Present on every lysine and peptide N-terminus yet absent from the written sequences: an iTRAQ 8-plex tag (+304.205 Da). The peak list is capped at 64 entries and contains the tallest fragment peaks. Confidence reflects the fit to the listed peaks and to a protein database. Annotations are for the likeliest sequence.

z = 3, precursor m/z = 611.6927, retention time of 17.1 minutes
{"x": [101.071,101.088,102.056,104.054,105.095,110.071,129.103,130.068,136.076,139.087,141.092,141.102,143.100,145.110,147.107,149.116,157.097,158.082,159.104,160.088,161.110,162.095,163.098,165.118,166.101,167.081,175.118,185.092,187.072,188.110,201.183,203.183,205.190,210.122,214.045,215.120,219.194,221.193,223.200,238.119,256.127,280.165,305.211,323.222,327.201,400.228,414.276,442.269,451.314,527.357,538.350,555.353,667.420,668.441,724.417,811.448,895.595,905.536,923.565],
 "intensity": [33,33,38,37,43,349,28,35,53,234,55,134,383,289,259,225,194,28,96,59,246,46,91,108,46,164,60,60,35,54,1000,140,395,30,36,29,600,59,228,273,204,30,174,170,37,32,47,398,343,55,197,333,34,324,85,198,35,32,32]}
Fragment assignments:
* 451.31 = y1 +K
* 538.35 = y2 +S
* 724.42 = y4 +GE
* 811.45 = y5 +S
* 442.27 = b1 +H
* 555.35 = b2 +L
* 668.44 = b3 +L
* 923.57 = b6 +PSA
* 905.54 = b6-18
* 414.28 = a1
* 527.36 = a2
* 238.12 = int(PSA-18)
* 256.13 = int(PSA)
* 102.06 = immonium E
* 110.07 = immonium H
* 305.21 = tag ion
Shortlist:
- HLLPSAVSGESK (confidence 99%)
PTMs: only the fixed ones; Chemical formula: C67[13C]14H137N21[15N]2O24; Calculated mass: 1832.0617 Da; Explained intensity: 34%; Bonds covered: 8 of 11; Source protein: 14-3-3 protein epsilon (YWHAE, A0A3Q1F165); Residues: 113-124; Taxon: Acanthochromis polyacanthus; Residues whose order the peaks leave open: P4-A6, G9-E10

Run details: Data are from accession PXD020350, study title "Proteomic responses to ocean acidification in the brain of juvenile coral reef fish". Sample from Acanthochromis polyacanthus. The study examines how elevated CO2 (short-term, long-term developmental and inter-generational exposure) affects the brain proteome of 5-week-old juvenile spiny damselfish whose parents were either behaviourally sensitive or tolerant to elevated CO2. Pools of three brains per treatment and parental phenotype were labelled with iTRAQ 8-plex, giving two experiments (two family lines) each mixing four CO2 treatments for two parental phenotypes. Protease: trypsin. MS/MS acquired on Q Exactive HF.